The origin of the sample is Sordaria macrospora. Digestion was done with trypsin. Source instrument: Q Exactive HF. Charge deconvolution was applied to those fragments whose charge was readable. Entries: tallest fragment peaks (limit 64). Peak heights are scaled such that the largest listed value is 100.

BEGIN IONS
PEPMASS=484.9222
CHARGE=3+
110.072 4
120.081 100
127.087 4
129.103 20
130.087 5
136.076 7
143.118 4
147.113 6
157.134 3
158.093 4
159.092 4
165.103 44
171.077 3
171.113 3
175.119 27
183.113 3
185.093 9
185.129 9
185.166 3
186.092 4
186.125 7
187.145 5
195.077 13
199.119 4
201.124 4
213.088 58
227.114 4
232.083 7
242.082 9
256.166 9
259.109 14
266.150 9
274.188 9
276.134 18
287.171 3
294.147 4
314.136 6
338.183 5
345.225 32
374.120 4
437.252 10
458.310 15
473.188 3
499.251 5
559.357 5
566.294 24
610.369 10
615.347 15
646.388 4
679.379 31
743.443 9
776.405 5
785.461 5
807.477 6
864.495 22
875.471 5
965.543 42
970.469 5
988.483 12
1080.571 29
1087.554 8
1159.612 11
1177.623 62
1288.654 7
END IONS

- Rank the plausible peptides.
  FQPDTGKIEVYR, probability 0.99

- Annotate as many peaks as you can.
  [(120.081, "Imm-F"), (136.076, "Imm-Y"), (158.093, "y1-NH3"), (175.119, "y1"), (185.093, "internal PD-CO"), (186.125, "internal GK"), (213.088, "internal PD"), (259.109, "b2-NH3"), (276.134, "b2"), (287.171, "internal TGK"), (314.136, "internal PDT"), (338.183, "y2"), (437.252, "y3"), (499.251, "internal PDTGK"), (566.294, "y4"), (679.379, "y5"), (807.477, "y6"), (864.495, "y7"), (965.543, "y8"), (1080.571, "y9"), (1159.612, "y10-H2O"), (1177.623, "y10"), (1288.654, "y11-NH3")]